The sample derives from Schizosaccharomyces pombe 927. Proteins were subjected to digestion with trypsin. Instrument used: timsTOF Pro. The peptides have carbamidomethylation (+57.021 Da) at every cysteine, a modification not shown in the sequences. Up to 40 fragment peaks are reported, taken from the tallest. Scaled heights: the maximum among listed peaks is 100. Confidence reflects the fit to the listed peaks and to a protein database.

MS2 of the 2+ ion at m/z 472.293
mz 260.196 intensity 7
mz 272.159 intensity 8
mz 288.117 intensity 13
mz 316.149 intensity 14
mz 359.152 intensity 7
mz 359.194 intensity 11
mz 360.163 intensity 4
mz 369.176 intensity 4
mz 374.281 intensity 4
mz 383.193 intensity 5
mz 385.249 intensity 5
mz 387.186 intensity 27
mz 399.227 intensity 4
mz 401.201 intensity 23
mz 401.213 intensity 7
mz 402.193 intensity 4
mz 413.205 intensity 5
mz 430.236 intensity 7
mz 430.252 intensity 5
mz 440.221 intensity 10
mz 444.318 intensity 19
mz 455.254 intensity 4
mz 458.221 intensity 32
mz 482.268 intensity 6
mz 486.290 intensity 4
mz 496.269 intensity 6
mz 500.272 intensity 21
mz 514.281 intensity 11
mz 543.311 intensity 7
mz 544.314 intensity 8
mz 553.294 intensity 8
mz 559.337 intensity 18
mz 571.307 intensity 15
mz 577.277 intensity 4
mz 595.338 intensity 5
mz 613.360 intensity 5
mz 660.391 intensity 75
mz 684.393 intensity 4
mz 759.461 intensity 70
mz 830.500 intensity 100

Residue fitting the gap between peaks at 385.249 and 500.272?
The residue mass of aspartate (D) is 115.027, which matches the gap of 115.023.

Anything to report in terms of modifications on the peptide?
None.

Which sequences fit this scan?
IAVTDALLK (near certain)

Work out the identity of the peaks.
{"y_2": 260.20, "y_4": 444.32, "y_5": 559.34, "y_6": 660.39, "y_7": 759.46, "y_8": 830.50, "b_4": 385.25, "b_5": 500.27, "b_6": 571.31, "b_7": 684.39, "b_5-H2O": 482.27, "b_6-H2O": 553.29, "a_6": 543.31, "internal AVT": 272.16, "internal TDA": 288.12, "internal VTD": 316.15, "internal AVTD": 387.19, "internal TDAL": 401.20}

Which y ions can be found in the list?
y2, y4, y5, y6, y7 and y8.

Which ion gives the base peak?
It is y_8 at m/z 830.500: the last 8 residues (AVTDALLK), charge 1+.

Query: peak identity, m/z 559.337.
m/z 559.337 represents y_5, namely the last 5 residues (DALLK), charge 1+.

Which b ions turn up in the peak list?
b4, b5, b6 and b7.